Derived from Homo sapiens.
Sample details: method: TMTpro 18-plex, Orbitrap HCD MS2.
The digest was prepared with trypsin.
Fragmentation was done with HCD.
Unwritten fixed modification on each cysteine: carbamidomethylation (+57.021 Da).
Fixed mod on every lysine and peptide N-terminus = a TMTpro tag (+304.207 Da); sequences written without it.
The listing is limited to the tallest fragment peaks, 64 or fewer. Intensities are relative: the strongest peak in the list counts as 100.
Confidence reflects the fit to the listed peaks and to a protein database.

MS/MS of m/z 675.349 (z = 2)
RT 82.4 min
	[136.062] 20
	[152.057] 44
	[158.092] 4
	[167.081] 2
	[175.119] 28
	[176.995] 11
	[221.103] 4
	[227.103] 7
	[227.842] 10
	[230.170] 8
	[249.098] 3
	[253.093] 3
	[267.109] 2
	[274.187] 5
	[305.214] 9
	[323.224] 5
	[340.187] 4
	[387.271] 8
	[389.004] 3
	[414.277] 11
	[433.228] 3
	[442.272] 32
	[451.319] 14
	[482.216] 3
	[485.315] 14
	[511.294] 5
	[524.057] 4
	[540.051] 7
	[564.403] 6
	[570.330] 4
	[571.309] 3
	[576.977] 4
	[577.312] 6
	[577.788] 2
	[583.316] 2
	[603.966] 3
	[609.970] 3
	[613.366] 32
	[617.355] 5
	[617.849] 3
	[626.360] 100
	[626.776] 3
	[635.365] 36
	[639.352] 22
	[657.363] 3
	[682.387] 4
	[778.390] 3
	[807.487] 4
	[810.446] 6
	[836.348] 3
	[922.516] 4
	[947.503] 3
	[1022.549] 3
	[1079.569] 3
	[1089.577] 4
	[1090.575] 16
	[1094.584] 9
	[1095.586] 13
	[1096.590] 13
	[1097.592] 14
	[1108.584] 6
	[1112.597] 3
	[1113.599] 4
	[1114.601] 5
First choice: HQS[Phospho]PEIVR [0.99]
Modified residues: phosphorylation on S3
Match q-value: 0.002
Species: Homo sapiens
Neutral mass: 1348.683 Da
Residues whose order the peaks leave open: P4-E5
Explained peaks: 158.09 y1-NH3, 175.12 y1, 227.10 internal PE, 274.19 y2, 305.21 tag ion, 340.19 internal PEI, 387.27 y3, 414.28 a1, 433.23 b5-H3PO4++, 442.27 b1, 482.22 b5++, 570.33 b2, 613.37 y5, 626.36 p-H3PO4++, 639.35 b3-H3PO4, 682.39 y6-H3PO4, 810.45 y7-H3PO4